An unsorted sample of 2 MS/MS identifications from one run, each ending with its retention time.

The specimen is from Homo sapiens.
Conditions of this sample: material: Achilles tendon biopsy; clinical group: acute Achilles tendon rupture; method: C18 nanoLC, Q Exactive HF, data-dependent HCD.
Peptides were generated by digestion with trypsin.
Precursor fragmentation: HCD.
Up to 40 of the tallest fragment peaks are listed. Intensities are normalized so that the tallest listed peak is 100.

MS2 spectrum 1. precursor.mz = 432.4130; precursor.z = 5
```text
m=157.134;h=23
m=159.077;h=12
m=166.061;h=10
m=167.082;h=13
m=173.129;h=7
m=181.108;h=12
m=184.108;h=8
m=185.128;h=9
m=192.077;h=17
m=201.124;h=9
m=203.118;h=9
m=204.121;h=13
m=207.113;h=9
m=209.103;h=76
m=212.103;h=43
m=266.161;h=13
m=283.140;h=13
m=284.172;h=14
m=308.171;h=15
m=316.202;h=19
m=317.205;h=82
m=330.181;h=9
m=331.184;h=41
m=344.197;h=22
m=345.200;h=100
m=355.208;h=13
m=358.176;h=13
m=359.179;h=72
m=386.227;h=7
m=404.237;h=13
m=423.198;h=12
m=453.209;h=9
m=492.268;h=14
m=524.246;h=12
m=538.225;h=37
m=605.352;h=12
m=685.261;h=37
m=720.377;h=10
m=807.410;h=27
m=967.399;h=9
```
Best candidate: AHVDDM[Oxidation]PNALSALSDLHAHK
P(correct): 98%
Annotation:
```text
m=157.134;h=23 "internal AL-CO"
m=159.077;h=12 "internal SA"
m=166.061;h=10 "?"
m=167.082;h=13 "?"
m=173.129;h=7 "internal LS-CO"
m=181.108;h=12 "a2"
m=184.108;h=8 "?"
m=185.128;h=9 "internal AL"
m=192.077;h=17 "?"
m=201.124;h=9 "internal LS"
m=203.118;h=9 "?"
m=204.121;h=13 "?"
m=207.113;h=9 "?"
m=209.103;h=76 "b2"
m=212.103;h=43 "b4²⁺"
m=266.161;h=13 "y2-H2O"
m=283.140;h=13 "internal PNA"
m=284.172;h=14 "y2"
m=308.171;h=15 "b3"
m=316.202;h=19 "?"
m=317.205;h=82 "?"
m=330.181;h=9 "?"
m=331.184;h=41 "y9³⁺"
m=344.197;h=22 "?"
m=345.200;h=100 "?"
m=355.208;h=13 "y3"
m=358.176;h=13 "?"
m=359.179;h=72 "?"
m=386.227;h=7 "?"
m=404.237;h=13 "?"
m=423.198;h=12 "b4"
m=453.209;h=9 "internal SDLH"
m=492.268;h=14 "y4"
m=524.246;h=12 "?"
m=538.225;h=37 "b5"
m=605.352;h=12 "y5"
m=685.261;h=37 "b6"
m=720.377;h=10 "y6"
m=807.410;h=27 "y7"
m=967.399;h=9 "b9"
```
RT (min): 35.6

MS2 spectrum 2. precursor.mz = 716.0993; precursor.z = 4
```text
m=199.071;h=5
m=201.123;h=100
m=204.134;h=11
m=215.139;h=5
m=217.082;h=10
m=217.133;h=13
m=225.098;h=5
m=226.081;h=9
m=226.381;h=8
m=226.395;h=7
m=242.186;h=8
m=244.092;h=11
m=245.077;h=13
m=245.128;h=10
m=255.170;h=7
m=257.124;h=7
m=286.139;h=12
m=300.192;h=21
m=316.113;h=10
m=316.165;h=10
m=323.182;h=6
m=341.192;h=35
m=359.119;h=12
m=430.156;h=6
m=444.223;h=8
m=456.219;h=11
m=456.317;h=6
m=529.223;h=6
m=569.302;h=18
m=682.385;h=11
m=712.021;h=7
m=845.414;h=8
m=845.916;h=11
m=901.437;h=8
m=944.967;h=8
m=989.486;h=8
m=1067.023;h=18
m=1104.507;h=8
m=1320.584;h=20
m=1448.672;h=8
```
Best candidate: SLVADENPFAQGALKSEDC[Carbamidomethyl]FILDHGK
P(correct): 99%
Annotation:
```text
m=199.071;h=5 "internal SE-H2O"
m=201.123;h=100 "b2"
m=204.134;h=11 "y2"
m=215.139;h=5 "?"
m=217.082;h=10 "internal SE"
m=217.133;h=13 "internal PF-CO"
m=225.098;h=5 "?"
m=226.081;h=9 "internal EN-H2O"
m=226.381;h=8 "?"
m=226.395;h=7 "?"
m=242.186;h=8 "internal LK"
m=244.092;h=11 "internal EN"
m=245.077;h=13 "internal DE"
m=245.128;h=10 "internal PF"
m=255.170;h=7 "?"
m=257.124;h=7 "internal AQG"
m=286.139;h=12 "internal VAD"
m=300.192;h=21 "b3"
m=316.113;h=10 "internal ADE"
m=316.165;h=10 "internal PFA"
m=323.182;h=6 "y3-H2O"
m=341.192;h=35 "y3"
m=359.119;h=12 "internal DEN"
m=430.156;h=6 "internal ADEN"
m=444.223;h=8 "internal PFAQ"
m=456.219;h=11 "y4"
m=456.317;h=6 "?"
m=529.223;h=6 "?"
m=569.302;h=18 "y5"
m=682.385;h=11 "y6"
m=712.021;h=7 "?"
m=845.414;h=8 "y15²⁺"
m=845.916;h=11 "y15²⁺ 13C"
m=901.437;h=8 "?"
m=944.967;h=8 "y17²⁺"
m=989.486;h=8 "y8"
m=1067.023;h=18 "y19²⁺"
m=1104.507;h=8 "y9"
m=1320.584;h=20 "y11"
m=1448.672;h=8 "y12"
```
RT (min): 63.9